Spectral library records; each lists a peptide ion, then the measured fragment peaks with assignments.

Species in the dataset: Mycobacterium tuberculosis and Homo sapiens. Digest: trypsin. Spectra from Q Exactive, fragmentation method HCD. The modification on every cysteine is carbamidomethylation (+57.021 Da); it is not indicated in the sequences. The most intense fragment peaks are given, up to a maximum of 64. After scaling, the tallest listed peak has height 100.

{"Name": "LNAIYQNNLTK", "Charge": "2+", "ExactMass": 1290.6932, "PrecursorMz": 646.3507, "peaks": {"101.071": [11, "imm Q"], "102.055": 13, "110.071": 48, "116.070": 8, "120.081": 21, "127.086": 5, "129.102": [58, "y1-H2O"], "130.086": [34, "y1-NH3"], "136.075": [52, "imm Y"], "147.112": [56, "y1"], "157.133": 11, "158.092": [12, "internal NA-CO"], "166.060": 10, "171.112": 9, "173.127": 8, "175.118": 29, "183.112": 22, "185.164": 30, "186.087": [16, "internal NA"], "186.122": 16, "187.107": 10, "200.138": [11, "a2"], "210.123": [5, "b2-H2O"], "211.106": [24, "b2-NH3"], "213.158": 19, "214.117": 19, "215.138": [11, "internal LT"], "228.133": [100, "b2"], "229.093": [5, "internal NN"], "237.133": 12, "238.117": 8, "244.165": 5, "246.180": 11, "248.160": [9, "y2"], "254.149": 20, "260.196": 10, "284.195": 9, "292.127": [10, "internal YQ"], "299.170": [66, "b3"], "313.185": 7, "327.204": 23, "361.243": [16, "y3"], "367.233": 36, "386.245": 9, "426.267": 5, "481.319": 5, "520.213": [9, "internal YQNN"], "589.331": [17, "y5"], "603.856": 9, "604.354": 21, "619.364": 8, "633.295": 9, "653.347": 30, "700.356": [11, "y6-NH3"], "717.382": [12, "y6"], "766.429": 27, "848.453": 9, "865.497": 28, "872.538": 10, "880.449": [71, "y7"], "993.528": [19, "y8"], "1064.585": 15, "1078.616": 7, "1079.600": 10}}
Confidence: 99%